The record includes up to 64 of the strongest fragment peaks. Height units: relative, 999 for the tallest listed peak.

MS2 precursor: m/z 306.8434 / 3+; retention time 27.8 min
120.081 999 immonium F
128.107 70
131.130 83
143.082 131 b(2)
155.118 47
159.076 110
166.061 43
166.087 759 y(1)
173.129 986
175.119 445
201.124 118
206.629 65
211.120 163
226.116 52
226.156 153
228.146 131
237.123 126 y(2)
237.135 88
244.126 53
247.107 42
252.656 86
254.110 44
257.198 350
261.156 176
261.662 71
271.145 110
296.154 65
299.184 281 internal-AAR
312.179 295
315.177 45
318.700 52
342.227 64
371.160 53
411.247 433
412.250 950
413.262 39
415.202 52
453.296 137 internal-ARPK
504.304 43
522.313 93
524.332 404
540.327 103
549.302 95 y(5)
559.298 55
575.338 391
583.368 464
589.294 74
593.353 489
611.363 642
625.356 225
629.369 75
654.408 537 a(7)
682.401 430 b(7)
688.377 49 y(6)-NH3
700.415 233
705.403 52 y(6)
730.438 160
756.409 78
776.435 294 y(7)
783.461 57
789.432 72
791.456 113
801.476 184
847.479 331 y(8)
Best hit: AAARPKSAF, secure
PTMs: none
Elemental formula: C41H67N13O11
Theoretical neutral mass: 917.5083 Da
Matched intensity: 31%
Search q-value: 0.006
Protein: Melanoma-associated antigen D1 (MAGED1, Q9Y5V3)
Protein's organism: Homo sapiens

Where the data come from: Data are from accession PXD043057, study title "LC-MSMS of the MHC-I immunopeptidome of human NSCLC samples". Source species: Homo sapiens. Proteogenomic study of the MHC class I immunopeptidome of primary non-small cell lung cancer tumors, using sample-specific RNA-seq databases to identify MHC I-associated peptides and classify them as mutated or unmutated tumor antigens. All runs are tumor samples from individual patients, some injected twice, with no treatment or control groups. Conditions of this sample: material: lung tumor tissue; clinical group: non-small cell lung carcinoma; extract: MHC class I immunoprecipitation (W6/32), eluted peptides. The analysis was done without digesting the sample with a protease. The instrument was orbitrap.